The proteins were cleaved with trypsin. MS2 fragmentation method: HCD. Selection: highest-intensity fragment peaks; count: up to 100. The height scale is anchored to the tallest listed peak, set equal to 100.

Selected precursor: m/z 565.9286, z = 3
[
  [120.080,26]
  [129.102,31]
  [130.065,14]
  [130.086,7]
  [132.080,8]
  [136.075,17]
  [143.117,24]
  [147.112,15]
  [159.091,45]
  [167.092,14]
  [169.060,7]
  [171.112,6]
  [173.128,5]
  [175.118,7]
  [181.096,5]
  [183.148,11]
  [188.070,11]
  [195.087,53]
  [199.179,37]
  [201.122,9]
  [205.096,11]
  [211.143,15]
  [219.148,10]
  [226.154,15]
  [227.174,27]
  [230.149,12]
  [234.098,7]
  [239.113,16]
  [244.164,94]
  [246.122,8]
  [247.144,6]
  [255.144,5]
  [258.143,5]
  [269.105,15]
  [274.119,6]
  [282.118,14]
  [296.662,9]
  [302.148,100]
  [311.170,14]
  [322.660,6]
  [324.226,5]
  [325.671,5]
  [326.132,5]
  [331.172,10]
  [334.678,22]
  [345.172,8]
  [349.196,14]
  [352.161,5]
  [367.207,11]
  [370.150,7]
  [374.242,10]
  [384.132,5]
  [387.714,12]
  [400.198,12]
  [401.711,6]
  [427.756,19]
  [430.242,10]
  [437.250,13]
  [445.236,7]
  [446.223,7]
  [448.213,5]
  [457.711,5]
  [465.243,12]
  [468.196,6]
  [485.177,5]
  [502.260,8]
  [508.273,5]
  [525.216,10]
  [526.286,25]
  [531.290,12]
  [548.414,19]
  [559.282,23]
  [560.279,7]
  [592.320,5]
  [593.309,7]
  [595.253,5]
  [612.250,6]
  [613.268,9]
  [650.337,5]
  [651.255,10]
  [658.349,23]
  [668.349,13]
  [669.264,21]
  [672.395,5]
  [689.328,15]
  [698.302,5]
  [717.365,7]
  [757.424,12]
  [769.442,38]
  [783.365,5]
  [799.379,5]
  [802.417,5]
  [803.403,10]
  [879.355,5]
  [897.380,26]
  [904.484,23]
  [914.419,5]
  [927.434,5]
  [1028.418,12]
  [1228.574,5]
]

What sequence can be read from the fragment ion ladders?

The neutral mass of the precursor (m/z 565.9286, 3+) is 1694.764 Da.

From a start of water plus a proton (19.018), the y ions read from the C-terminal end:
y1 205.096: +186.078 = W
y2 302.148: +97.052 = P
y3 430.242: +128.094 = K
y4 531.290: +101.048 = T
y5 668.349: +137.059 = H
y7 914.419: +246.070 = a gap that could be D + M
y(n) 1228.574: +314.155 = a gap that could be K + W, or Q + W
MH+ minus the last y ion: 467.20 = a stretch of undetermined residues

The b-ion series, read from the N-terminus, with a start of 1.007 (one proton):
b2 195.087: +194.080 = a gap that could be G + H
b3 282.118: +87.031 = S
b4 468.196: +186.078 = W
b5 525.216: +57.020 = G
b6 612.250: +87.034 = S
b7 669.264: +57.014 = G
b9 897.380: +228.116 = a gap that could be D + L/I, or E + V
b10 1028.418: +131.038 = M

Between the cleavages of b 669.264 and y 914.419, by the precursor mass: 113.10 = L/I
Between the cleavages of b 897.380 and y 914.419, by the precursor mass: 115.02 = D

These singly charged ions give only part of the sequence: [194.080 Da]SWGSGLDMHTKPW. Each L may be isoleucine.

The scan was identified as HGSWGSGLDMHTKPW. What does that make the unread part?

194.080 = HG (calculated 194.080)
Whole peptide: calculated 1694.762 Da, measured 1694.764.

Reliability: almost certain, 99%
Ions assigned:
302.148 y2
195.087 b2
159.091 W immonium
897.380 b9
334.678 y5^2
669.264 b7
167.092 a2
349.196 internal HTK-H2O
282.118 b3
668.349 y5
400.198 y6^2
1028.418 b10
531.290 y4
367.207 internal HTK
205.096 y1
430.242 y3
525.216 b5
651.255 b7-H2O
370.150 internal MHT
468.196 b4
612.250 b6
914.419 y7
326.132 b7-H2O^2
384.132 internal DMH
258.143 internal SGL
457.711 y7^2
485.177 internal DMHT
325.671 y5-H2O^2
650.337 y5-H2O
1228.574 y11